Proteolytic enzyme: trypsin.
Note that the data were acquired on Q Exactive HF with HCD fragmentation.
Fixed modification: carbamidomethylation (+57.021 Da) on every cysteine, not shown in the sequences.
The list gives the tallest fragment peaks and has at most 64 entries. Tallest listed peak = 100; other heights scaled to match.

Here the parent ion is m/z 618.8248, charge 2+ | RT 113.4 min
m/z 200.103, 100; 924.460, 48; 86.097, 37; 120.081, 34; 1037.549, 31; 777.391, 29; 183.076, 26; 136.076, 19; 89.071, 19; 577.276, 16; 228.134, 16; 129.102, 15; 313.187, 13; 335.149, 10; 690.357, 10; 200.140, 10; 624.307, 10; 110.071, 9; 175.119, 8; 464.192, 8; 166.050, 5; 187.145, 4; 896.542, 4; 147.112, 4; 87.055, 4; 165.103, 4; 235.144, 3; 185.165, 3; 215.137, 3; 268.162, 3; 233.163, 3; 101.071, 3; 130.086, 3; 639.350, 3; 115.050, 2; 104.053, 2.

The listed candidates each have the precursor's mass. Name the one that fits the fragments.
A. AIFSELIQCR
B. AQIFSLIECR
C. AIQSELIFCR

AQIFSLIECR, candidate B.

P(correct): 99%
Fragment annotation: b(2) = 200.103 | y(7) = 924.460 | immonium L/I = 86.097 | immonium F = 120.081 | y(8) = 1037.549 | y(6) = 777.391 | b(2)-NH3 = 183.076 | y(4) = 577.276 | b(3) = 313.187 | y(2) = 335.149 | y(5) = 690.357 | y(1) = 175.119 | y(3) = 464.192 | immonium Q = 101.071